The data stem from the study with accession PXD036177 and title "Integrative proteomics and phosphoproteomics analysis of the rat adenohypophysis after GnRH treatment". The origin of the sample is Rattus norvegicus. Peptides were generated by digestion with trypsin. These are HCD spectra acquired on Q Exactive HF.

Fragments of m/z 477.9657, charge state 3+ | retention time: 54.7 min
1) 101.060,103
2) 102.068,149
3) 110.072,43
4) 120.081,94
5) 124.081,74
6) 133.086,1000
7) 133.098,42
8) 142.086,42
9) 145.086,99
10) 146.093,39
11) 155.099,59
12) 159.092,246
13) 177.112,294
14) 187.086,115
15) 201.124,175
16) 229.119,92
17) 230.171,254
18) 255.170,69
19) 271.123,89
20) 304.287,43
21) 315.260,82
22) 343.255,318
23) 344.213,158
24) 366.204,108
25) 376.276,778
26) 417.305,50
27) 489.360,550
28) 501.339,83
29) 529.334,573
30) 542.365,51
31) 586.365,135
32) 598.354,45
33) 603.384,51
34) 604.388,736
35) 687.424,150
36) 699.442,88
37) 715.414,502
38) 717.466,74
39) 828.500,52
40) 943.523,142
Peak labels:
376.276 y1 +K(tmt)
489.360 y2 +L
604.388 y3 +D
717.466 y4 +L
343.255 b1 +(tmt)-L
529.334 b2 +W
715.414 b3 +W
828.500 b4 +L
943.523 b5 +D
315.260 a1
501.339 a2
687.424 a3
201.124 internal LD-CO
229.119 internal LD
159.092 immonium W
230.171 whole tag
Suggested sequence: (tmt)-LWWLDLK(tmt) (confidence 0.99)
Mods: a TMT 6/10/11-plex tag on the N-terminus and a TMT 6/10/11-plex tag on K7; Molecular formula: C66[13C]8H112N12[15N]2O14; Theoretical neutral mass: 1430.8692 Da; Precursor mass error: +4.3 ppm; Intensity explained: 61%; Backbone bonds with an ion: 6 of 6; Source protein: Hemopexin (Hpx, P20059); Location: 378-384; Precursor neutral mass: 1430.875 Da; Residues the ladder does not order: none